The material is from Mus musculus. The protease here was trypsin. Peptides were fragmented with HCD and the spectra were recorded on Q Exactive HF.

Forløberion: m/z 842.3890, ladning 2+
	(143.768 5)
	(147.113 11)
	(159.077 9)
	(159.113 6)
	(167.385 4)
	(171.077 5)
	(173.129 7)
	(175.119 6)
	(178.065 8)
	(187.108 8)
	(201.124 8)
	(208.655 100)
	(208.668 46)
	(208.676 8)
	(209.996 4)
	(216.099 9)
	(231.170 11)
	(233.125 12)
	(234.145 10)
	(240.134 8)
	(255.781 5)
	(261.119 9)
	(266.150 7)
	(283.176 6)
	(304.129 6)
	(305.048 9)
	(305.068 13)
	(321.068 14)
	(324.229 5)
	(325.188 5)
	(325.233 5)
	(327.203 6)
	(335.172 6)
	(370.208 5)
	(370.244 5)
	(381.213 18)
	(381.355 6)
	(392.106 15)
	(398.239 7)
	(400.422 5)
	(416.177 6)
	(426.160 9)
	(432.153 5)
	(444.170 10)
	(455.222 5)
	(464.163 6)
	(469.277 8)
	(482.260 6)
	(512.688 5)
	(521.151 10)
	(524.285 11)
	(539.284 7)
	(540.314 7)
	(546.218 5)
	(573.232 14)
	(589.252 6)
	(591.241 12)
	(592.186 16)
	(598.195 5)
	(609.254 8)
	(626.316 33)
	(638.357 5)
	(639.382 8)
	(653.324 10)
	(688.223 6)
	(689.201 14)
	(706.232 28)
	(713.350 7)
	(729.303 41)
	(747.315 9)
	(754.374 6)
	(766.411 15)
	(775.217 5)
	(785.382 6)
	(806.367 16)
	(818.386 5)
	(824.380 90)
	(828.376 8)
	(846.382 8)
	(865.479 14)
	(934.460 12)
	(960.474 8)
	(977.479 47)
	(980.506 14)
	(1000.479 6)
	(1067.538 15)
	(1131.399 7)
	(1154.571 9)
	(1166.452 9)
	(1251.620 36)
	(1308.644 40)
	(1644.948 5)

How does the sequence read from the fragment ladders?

The precursor is at m/z 842.3890, its charge is 2+, and its neutral mass is 1682.763 Da.

y ions read from the C-terminal end; the starting point is water plus a proton (19.018):
y1 175.119: +156.101 = R
y(n) 524.285: +349.166 = a stretch that the mass alone does not identify
y(n) 653.324: +129.039 = E
y(n) 766.411: +113.087 = L/I
y(n) 865.479: +99.068 = V
y(n) 980.506: +115.027 = D
y(n) 1067.538: +87.032 = S
y(n) 1154.571: +87.033 = S
y(n) 1251.620: +97.049 = P
y(n) 1308.644: +57.024 = G
Delta mass, final y ion to intact peptide (MH+): 375.13 = a stretch that the mass alone does not identify

b ladder from the N-terminus, baseline proton = 1.007:
b2 159.077: +158.070 = tentatively A + S, or G + T, order unknown
b3 216.099: +57.022 = G

b 216.099 plus y 1308.644 differs from the neutral mass plus two protons by 160.04 = C(+57.02)

These singly charged ions give only part of the sequence: {158.070}GC[Carbamidomethyl]GPSSDVLE{349.166}R. Mass does not tell L from I, so L stands for either.

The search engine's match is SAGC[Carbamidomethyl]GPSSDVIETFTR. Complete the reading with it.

SA accounts for the 158.070 gap (calc. 158.069).
TFT accounts for the 349.166 gap (calc. 349.164).
Its calculated mass is 1682.757 Da, and the precursor gives 1682.763.

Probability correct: 0.99
Peak labels: [(175.119, "y1"), (524.285, "y4"), (653.324, "y5"), (766.411, "y6"), (865.479, "y7"), (980.506, "y8"), (1067.538, "y9"), (1154.571, "y10"), (1251.620, "y11"), (626.316, "y11^2"), (1308.644, "y12"), (159.077, "b2"), (216.099, "b3")]